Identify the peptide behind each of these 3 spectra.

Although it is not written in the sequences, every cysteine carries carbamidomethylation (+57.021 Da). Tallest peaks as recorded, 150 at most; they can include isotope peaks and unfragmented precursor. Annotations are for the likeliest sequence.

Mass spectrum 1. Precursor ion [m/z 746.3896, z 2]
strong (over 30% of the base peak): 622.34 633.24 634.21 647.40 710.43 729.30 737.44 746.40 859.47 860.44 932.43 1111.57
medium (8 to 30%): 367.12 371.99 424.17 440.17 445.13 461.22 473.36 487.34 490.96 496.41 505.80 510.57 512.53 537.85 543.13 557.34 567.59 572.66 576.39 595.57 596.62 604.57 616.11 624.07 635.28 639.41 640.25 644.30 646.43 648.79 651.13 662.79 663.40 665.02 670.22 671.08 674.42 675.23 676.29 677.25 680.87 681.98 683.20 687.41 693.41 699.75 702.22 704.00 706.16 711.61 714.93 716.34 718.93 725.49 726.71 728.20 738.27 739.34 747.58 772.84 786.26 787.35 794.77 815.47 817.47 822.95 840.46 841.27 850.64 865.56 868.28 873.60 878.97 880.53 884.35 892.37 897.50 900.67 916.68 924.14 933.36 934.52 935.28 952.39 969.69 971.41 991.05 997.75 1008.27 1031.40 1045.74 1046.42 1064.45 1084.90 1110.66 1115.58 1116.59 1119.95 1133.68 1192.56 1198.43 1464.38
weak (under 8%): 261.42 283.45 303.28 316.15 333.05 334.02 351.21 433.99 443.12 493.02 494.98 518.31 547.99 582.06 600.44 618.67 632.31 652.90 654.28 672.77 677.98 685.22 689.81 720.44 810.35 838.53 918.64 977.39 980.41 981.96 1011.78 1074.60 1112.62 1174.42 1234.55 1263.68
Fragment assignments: 461.22 (y4+), 576.39 (y5+), 633.24 (y6+), 817.47 (y8+), 932.43 (y9+), 1192.56 (y11+), 1263.68 (y12+), 632.31 (y12++), 675.23 (b6+), 859.47 (b8+), 647.40 (a6+), 737.44 (precursor-H2O++), 634.21 (y6+ isotope), 676.29 (b6+ isotope), 933.36 (y9+ isotope)
Assignment: VEAFLDALGDNLSK [99%]
PTMs: none
Protein match: Insulin-degrading enzyme-like 1, peroxisomal (KP509_17G012900, A0A8T2SWY5)

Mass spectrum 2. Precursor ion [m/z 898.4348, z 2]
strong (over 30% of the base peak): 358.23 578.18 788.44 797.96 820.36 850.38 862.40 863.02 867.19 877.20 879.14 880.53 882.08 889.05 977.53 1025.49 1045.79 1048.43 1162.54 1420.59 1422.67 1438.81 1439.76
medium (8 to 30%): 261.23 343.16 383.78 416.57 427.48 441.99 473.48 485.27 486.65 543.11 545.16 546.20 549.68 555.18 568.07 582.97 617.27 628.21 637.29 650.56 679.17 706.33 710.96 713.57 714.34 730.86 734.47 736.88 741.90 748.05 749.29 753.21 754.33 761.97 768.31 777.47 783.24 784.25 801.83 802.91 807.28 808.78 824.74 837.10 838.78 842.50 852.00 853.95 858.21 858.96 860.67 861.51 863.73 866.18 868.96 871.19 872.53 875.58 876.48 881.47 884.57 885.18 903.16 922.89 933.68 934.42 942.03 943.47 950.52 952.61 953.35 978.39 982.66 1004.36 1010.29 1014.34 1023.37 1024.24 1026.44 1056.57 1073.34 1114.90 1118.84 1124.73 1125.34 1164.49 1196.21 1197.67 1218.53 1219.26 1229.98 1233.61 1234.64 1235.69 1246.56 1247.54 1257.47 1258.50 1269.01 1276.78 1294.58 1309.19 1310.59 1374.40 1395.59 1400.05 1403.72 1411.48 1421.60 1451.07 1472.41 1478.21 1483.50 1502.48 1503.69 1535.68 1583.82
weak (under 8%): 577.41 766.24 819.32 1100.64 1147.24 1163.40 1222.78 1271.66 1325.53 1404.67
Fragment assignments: 261.23 (y3+), 358.23 (y4+), 578.18 (y6+), 706.33 (y7+), 876.48 (y9+), 977.53 (y10+), 1048.43 (y11+), 1162.54 (y12+), 1233.61 (y13+), 1218.53 (b12+), 1438.81 (b14+), 1535.68 (b15+), 545.16 (b5-H2O+), 546.20 (b5-NH3+), 1420.59 (b14-H2O+), 889.05 (precursor-H2O++), 978.39 (y10+ isotope), 1163.40 (y12+ isotope), 1439.76 (b14+ isotope)
Assignment: TAENFANATGLQGYPGGK [99%]
PTMs: none
Protein match: Chlorophyll a-b binding protein, chloroplastic (KP509_08G051300, A0A8T2UAF0)

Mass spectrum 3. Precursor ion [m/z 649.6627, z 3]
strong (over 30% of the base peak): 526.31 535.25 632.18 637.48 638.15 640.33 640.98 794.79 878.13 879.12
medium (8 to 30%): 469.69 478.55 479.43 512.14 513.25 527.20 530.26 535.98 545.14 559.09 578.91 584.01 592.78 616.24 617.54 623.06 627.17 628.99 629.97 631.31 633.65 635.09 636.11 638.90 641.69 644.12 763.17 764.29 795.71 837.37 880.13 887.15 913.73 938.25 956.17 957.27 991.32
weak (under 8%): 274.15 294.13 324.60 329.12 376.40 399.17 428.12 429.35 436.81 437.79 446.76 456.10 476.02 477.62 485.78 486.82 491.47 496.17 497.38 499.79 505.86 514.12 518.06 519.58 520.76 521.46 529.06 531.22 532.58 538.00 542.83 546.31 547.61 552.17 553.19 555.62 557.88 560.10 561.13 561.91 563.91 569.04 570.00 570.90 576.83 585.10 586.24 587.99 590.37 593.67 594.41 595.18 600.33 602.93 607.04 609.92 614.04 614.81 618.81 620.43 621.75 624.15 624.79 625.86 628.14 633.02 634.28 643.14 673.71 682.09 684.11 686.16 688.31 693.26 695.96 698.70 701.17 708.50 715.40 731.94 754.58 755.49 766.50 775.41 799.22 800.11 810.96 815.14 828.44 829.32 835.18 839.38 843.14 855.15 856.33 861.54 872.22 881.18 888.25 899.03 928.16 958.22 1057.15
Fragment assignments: 763.17 (y6+), 878.13 (y7+), 991.32 (y8+), 545.14 (b4+), 644.12 (b5+), 956.17 (b8+), 478.55 (b8++), 535.25 (b9++), 592.78 (b10++), 837.37 (b14++), 627.17 (b5-NH3+), 938.25 (b8-H2O+), 469.69 (b8-H2O++), 526.31 (b9-H2O++), 546.31 (b4+ isotope), 628.14 (b5-NH3+ isotope), 764.29 (y6+ isotope), 879.12 (y7+ isotope), 957.27 (b8+ isotope)
Assignment: RPQYVPNTIDDPNYVR [99%]
PTMs: none
Protein match: 2-isopropylmalate synthase (KP509_03G094500, A0A8T2V5S8)

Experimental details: The sample material stems from Ceratopteris richardii. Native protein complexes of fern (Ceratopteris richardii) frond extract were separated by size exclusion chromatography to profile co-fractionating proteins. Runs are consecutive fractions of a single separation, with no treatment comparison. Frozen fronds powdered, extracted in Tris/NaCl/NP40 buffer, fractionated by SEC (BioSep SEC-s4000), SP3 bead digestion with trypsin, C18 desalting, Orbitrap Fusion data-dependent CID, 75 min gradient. The protein sample was treated with trypsin for digestion. Mass spectrometer used: Orbitrap Fusion. Fragment tolerance: 0.5 m/z.